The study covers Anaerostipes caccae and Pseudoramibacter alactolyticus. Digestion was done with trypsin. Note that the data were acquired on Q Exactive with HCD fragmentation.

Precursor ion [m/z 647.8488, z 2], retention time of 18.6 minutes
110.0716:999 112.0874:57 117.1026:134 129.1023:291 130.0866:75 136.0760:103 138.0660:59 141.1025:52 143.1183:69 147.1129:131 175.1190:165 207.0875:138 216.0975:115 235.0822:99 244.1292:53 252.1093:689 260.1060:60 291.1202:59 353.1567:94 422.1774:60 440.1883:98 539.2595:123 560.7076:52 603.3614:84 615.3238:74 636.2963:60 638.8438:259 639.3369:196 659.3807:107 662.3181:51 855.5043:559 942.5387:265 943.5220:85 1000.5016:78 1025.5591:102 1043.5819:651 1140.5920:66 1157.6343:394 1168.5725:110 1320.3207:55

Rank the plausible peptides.
1) HNTSPVATAALGR (prob. 99%)

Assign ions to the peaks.
110.0716 [H immonium] | 252.1093 [b2+] | 1043.5819 [y11+] | 855.5043 [y9+] | 1157.6343 [y12+] | 942.5387 [y10+] | 638.8438 [precursor-H2O++] | 639.3369 [precursor-NH3++] | 175.1190 [y1+] | 216.0975 [internal NT] | 659.3807 [y7+] | 235.0822 [b2-NH3+] | 440.1883 [b4+] | 353.1567 [b3+] | 1140.5920 [y12-NH3+] | 422.1774 [b4-H2O+] | 112.0874 [R-NH3 immonium] | 244.1292 [internal ATA]